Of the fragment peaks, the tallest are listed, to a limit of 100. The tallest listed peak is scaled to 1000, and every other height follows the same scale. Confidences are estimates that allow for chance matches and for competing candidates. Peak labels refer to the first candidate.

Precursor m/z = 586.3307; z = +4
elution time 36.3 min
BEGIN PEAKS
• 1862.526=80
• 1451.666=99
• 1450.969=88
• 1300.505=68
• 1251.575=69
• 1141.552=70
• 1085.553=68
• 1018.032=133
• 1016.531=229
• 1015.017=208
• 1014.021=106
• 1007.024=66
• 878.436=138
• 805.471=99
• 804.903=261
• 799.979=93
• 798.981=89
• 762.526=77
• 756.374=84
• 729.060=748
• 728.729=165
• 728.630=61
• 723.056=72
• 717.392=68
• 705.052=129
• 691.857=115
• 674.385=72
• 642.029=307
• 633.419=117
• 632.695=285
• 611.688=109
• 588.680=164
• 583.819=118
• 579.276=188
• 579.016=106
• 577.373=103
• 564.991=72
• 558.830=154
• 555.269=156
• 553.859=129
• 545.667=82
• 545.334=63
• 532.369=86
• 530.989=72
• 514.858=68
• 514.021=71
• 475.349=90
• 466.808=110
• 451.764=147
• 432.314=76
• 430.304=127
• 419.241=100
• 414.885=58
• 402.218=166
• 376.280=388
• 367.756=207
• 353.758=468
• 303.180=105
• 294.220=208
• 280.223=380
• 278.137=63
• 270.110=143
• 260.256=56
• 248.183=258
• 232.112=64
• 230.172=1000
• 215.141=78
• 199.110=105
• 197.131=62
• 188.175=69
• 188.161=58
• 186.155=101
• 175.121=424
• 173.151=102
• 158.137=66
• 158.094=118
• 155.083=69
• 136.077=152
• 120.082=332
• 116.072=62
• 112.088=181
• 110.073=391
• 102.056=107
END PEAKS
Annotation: y1 +R (175.12) | y3 +PF (419.24) | y4 +C[+57.0215] (579.28) | y7^2 +TK[+229.1629]E (583.82) | y9^2 +SE (691.86) | y10^2 +E (756.37) | y11^2 +P (804.90) | y12^2 +F (878.44) | b1^2 +[+229.1629]-K[+229.1629] (294.22) | b2^2 +F (367.76) | b8^3 (545.67) | b9^3 +E (588.68) | b10^3 +C[+57.0215] (642.03) | b11^3 +P (674.39) | y1-NH3 (158.09) | y3-NH3 (402.22) | immonium E (102.06) | immonium R-NH3 (112.09) | immonium F (120.08) | whole tag (230.17)
Leading candidate: [+229.1629]-K[+229.1629]FPESETK[+229.1629]EC[+57.0215]PFR
Match confidence: 99%
Chemical formula: C97[13C]12H171N22[15N]3O29S
Theoretical neutral mass: 2341.2709 Da
Precursor error: +9.7 ppm
Intensity explained: 34%
Bonds covered: 10 of 12
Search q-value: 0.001
Source protein: Serpin B5 (Serpinb5, P70124)

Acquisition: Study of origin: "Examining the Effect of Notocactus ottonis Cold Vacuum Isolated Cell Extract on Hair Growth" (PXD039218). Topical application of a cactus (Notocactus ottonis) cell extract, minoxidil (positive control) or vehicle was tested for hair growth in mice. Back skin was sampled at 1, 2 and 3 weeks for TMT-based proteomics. Experimental condition: organism: Mus musculus; material: skin; treatment: vehicle (propylene glycol, ethanol, water); time: 1 week; fraction: 4. Proteins were proteolysed with trypsin. The mass spectrometer used was Q Exactive, with HCD as the fragmentation method.